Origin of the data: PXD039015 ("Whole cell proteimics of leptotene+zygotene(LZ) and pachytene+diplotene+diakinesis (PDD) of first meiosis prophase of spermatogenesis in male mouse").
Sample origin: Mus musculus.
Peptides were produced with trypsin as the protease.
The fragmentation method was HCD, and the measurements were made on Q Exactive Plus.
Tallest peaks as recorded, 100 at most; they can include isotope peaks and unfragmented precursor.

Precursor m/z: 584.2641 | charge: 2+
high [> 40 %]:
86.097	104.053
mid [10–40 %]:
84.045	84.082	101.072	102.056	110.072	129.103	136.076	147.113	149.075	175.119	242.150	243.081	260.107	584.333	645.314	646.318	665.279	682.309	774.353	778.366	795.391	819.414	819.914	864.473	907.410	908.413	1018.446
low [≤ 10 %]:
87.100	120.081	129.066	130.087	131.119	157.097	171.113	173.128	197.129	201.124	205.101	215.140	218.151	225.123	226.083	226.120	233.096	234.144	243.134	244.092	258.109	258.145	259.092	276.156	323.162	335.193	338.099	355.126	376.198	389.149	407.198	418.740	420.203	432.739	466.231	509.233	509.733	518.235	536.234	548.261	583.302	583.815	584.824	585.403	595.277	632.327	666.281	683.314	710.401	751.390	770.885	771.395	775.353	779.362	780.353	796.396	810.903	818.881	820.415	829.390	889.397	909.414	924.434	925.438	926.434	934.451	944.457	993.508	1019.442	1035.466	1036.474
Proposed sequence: ENELSEMTSK [0.99]
Modified residues: none | Calculated mass: 1166.5125 Da | Precursor error: +1.0 ppm | Intensity explained: 44% | Cleavages seen: 8 of 9 | Protein: Histone-lysine N-methyltransferase SETDB1 (Setdb1, O88974) | Residues: 953-962 | Protein's organism: Mus musculus
Peaks accounted for:
147.113  y_1
234.144  y_2
335.193  y_3
466.231  y_4
595.277  y_5
682.309  y_6
795.391  y_7
924.434  y_8
244.092  b_2
129.103  y_1-H2O
130.087  y_1-NH3
665.279  y_6-NH3
778.366  y_7-NH3
907.410  y_8-NH3
226.083  b_2-H2O
355.126  b_3-H2O
102.056  a_1
84.045  imm E-H2O
84.082  imm K-NH3
86.097  imm L/I
104.053  imm M
87.100  imm L/I 13C
666.281  y_6-NH3 13C
683.314  y_6 13C
796.396  y_7 13C
908.413  y_8-NH3 13C
909.414  y_8-NH3 13C2
925.438  y_8 13C
926.434  y_8 13C2
Looks chimeric with: LPSRPGAQGIEPQNMR [z=3] - y_1 175.119, y_3 420.203, y_4 548.261, y_5 645.314, y_6 774.353, b_9 864.473, y_8 944.457